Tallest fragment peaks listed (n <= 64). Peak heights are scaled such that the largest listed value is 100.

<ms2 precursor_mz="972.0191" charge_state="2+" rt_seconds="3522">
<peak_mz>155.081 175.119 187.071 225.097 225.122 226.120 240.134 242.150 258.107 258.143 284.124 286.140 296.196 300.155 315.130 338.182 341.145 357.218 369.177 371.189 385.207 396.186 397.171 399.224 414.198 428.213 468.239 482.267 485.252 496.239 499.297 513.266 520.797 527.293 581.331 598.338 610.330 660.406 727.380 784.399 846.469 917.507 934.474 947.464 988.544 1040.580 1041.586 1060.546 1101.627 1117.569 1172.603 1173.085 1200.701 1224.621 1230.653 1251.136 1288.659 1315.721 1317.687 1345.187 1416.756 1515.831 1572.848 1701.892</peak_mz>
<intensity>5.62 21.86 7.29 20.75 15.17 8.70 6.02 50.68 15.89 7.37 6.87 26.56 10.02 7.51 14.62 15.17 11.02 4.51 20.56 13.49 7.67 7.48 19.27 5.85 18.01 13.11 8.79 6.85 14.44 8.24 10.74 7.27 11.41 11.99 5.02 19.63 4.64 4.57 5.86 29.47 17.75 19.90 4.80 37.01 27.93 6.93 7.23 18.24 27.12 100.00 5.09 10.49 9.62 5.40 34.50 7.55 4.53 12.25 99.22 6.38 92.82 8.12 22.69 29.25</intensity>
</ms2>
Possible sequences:
1. IQEGVVSLGLYGEIFYR (confidence 99%)
Molecular formula: C91H139N21O26 | Precursor mass error: +1.9 ppm | Explained intensity: 67% | Neutral mass: 1942.024 Da | Residues the ladder does not order: I1-Q2
Peak annotations: 175.12 -> y1, 187.07 -> internal EG, 225.12 -> b2-NH3, 240.13 -> internal SLG-H2O, 242.15 -> b2, 258.11 -> internal QE, 258.14 -> internal SLG, 286.14 -> internal EGV, 300.16 -> internal GEI, 315.13 -> internal QEG, 338.18 -> y2, 371.19 -> b3, 385.21 -> internal EGVV, 414.20 -> internal QEGV, 428.21 -> b4, 485.25 -> y3, 598.34 -> y4, 727.38 -> y5, 784.40 -> y6, 947.46 -> y7, 1060.55 -> y8, 1117.57 -> y9, 1230.65 -> y10, 1317.69 -> y11, 1416.76 -> y12, 1515.83 -> y13, 1572.85 -> y14, 1701.89 -> y15

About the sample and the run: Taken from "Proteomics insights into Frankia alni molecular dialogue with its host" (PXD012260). This one is from Frankia alni ACN14a. Sample conditions: strain: ACN14a. Proteolysis was carried out with trypsin. Tandem mass spectra were obtained on Q Exactive.